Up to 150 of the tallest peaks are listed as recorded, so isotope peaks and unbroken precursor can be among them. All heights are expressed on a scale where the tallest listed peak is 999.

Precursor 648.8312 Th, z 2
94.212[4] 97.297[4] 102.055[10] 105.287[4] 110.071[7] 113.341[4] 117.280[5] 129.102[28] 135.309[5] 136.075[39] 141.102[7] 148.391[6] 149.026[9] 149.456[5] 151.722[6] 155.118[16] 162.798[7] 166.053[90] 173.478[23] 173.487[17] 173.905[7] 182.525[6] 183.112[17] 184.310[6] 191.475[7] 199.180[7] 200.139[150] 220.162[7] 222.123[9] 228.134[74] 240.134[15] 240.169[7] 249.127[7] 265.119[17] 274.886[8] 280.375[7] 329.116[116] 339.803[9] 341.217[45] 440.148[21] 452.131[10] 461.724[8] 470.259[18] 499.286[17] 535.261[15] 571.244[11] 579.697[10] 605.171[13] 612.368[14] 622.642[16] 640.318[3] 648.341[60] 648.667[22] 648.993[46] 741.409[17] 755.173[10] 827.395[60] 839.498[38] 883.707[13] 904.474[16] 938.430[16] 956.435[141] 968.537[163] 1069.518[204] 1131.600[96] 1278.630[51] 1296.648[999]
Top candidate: NLLEKQLEYM[Oxidation] (confidence 99%)
PTMs: oxidation on M10
Intensity explained: 80%
Cleavages seen: 7 of 9
Protein match: Centrosomal protein of 57 kDa (CEP57, Q86XR8)
Residues: 141-150
Organism: Homo sapiens
Order not fixed by the main ion series: N1-L2, K5-Q6
Ion assignments: immonium E 102.055 | immonium Y 136.075 | y1 166.053 | a2 200.139 | b2 228.134 | y2-CH4SO 265.119 | y2 329.116 | b3 341.217 | y3-H2O 440.148 | b4 470.259 | LEKQ internal 499.286 | y8^2+ 535.261 | y4 571.244 | p-NH3^2+ 640.318 | y6 827.395 | b7 839.498 | y7-H2O 938.430 | y7 956.435 | b8 968.537 | y8 1069.518 | b9 1131.600 | p 1296.648

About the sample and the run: Organism: Homo sapiens. Sample details: run type: fraction series; strain: SK-N-MC expressing HLA-A*02:01; material: cells; health: Ewing sarcoma; treatment: untreated; extract: HLA class I peptides (bb7.2 immunoprecipitation); fraction: 8. A protease was not used on the sample before the peptides were measured. Data acquired on Orbitrap Fusion.